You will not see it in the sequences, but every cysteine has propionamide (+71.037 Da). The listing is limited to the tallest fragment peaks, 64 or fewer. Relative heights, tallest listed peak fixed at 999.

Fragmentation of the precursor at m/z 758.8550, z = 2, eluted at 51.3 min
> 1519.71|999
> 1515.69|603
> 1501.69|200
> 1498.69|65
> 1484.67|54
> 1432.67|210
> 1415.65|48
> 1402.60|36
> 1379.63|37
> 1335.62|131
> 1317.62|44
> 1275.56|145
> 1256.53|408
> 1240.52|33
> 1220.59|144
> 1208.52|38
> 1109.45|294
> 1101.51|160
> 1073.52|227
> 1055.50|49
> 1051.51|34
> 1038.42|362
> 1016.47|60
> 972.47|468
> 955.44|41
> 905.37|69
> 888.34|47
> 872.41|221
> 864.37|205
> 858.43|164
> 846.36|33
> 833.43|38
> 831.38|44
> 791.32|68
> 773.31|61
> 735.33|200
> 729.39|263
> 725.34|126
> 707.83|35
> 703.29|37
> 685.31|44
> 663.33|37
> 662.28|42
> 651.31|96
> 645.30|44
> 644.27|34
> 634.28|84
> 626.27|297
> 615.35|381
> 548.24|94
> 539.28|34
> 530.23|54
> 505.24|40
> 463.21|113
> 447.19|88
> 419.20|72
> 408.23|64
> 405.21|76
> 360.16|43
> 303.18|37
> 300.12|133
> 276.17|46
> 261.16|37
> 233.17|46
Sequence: FLFACETESDQR [0.90]
Bonds covered: 9 of 11
Taxon: Homo sapiens
Measured neutral mass: 1515.695 Da
Order not fixed by the main ion series: S9-D10, Q11-R12
Annotation:
* 303.18 = y2
* 505.24 = y4
* 634.28 = y5
* 735.33 = y6
* 864.37 = y7
* 1038.42 = y8
* 1109.45 = y9
* 1256.53 = y10
* 685.31 = y11++
* 261.16 = b2
* 408.23 = b3
* 846.36 = y7-H2O
* 233.17 = a2

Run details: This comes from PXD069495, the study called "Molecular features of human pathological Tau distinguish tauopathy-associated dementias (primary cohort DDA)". organism=Homo sapiens. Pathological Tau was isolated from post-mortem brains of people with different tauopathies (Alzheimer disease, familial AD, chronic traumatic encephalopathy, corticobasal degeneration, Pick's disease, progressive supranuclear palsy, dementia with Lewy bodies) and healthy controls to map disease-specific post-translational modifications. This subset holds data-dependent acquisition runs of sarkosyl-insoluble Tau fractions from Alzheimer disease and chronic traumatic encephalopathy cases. Experimental condition: material: cerebral cortex; clinical group: chronic traumatic encephalopathy; extract: sarkosyl-insoluble fraction. Digestion: trypsin. The mass spectrometer used for acquisition was timsTOF Pro.